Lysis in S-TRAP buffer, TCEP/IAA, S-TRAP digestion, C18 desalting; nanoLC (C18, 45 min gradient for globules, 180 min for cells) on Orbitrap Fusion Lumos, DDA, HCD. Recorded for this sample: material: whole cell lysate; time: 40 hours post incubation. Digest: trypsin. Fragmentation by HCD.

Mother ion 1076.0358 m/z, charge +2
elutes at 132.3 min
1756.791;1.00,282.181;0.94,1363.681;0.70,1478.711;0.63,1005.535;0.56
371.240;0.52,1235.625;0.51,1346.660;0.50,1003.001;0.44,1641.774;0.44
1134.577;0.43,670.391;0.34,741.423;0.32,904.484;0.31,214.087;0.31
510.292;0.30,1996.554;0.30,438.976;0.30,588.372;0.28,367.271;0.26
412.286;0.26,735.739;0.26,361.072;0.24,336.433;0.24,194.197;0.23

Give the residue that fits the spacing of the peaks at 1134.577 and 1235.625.
Measured gap 101.048 versus residue mass 101.048: a match to threonine (T).

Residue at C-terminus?
Arginine (R)

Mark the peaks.
371.240 → y3 +PVR
670.391 → y6 +GIE
741.423 → y7 +A
904.484 → y8 +Y
1005.535 → y9 +T
1134.577 → y10 +E
1235.625 → y11 +T
1363.681 → y12 +Q
1478.711 → y13 +D
1641.774 → y14 +Y
1756.791 → y15 +D
282.181 → b3 +PAL
510.292 → b5 +LD
1346.660 → y12-17

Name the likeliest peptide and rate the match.
PALLDYDQTETYAGIEPVR
Match confidence: secure

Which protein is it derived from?
tRNA-2-methylthio-N(6)-dimethylallyladenosine synthase (miaB, Q8KB05), residues 131 to 149.

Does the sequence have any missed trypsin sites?
None present.